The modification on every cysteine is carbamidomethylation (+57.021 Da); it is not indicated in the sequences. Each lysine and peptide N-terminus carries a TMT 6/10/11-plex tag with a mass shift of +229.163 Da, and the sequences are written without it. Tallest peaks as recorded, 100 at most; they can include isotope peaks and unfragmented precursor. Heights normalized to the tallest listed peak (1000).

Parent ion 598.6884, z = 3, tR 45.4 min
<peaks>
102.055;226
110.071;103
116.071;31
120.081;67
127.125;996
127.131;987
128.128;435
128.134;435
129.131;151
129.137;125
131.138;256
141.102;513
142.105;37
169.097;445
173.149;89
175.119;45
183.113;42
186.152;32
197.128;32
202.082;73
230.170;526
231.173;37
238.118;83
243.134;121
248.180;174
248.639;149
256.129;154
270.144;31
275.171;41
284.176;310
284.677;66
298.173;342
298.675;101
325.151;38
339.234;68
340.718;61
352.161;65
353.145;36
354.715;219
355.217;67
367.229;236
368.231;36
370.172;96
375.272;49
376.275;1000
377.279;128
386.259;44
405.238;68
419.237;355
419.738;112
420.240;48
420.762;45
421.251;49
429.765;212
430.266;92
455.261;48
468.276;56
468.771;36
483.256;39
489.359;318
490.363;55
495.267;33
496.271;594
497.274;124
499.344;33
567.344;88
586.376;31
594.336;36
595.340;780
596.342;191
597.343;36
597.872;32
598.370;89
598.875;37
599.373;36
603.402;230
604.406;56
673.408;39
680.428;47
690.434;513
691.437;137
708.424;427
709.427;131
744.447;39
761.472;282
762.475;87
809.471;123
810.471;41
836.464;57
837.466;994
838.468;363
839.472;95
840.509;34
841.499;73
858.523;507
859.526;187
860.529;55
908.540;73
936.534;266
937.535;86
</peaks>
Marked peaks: 376.275: y1 +K | 489.359: y2 +I | 603.402: y3 +N | 690.434: y4 +S | 761.472: y5 +A | 858.523: y6 +P | 429.765: y6++ | 367.229: b1 +H | 496.271: b2 +E | 248.639: b2++ | 595.340: b3 +V | 298.173: b3++ | 708.424: b4 +L | 354.715: b4++ | 837.466: b5 +E | 419.237: b5++ | 936.534: b6 +V | 468.771: b6++ | 586.376: y3-NH3 | 673.408: y4-NH3 | 744.447: y5-NH3 | 840.509: y6-H2O | 841.499: y6-NH3 | 420.762: y6-H2O++ | 421.251: y6-NH3++ | 339.234: a1 | 468.276: a2 | 567.344: a3 | 680.428: a4 | 809.471: a5 | 908.540: a6 | 141.102: int. PA-CO | 169.097: int. PA | 197.128: int. VP | 202.082: int. SN | 238.118: int. PAS-H2O | 243.134: int. LE | 256.129: int. PAS | 370.172: int. PASN | 483.256: int. PASNI | 102.055: immonium E | 110.071: immonium H | 230.170: whole tag | 127.125: tag reporter | 127.131: tag reporter | 128.128: tag reporter | 128.134: tag reporter | 129.131: tag reporter | 129.137: tag reporter | 131.138: tag reporter | 142.105: int. PA-CO 13C | 231.173: whole tag 13C | 298.675: b3++ 13C | 355.217: b4++ 13C | 368.231: b1 13C | 377.279: y1 13C | 419.738: b5++ 13C | 420.240: b5++ 13C2 | 430.266: y6++ 13C | 490.363: y2 13C | 497.274: b2 13C | 596.342: b3 13C | 597.343: b3 13C2 | 604.406: y3 13C | 691.437: y4 13C | 709.427: b4 13C | 762.475: y5 13C | 810.471: a5 13C | 838.468: b5 13C | 839.472: b5 13C2 | 859.526: y6 13C | 860.529: y6 13C2 | 937.535: b6 13C
Possible sequences:
#1 HEVLEVPASNIK, high
Backbone bonds with an ion: 11 of 11
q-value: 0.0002

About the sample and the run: Digestion was done with trypsin. Peptides were fragmented with HCD and the spectra were recorded on Q Exactive.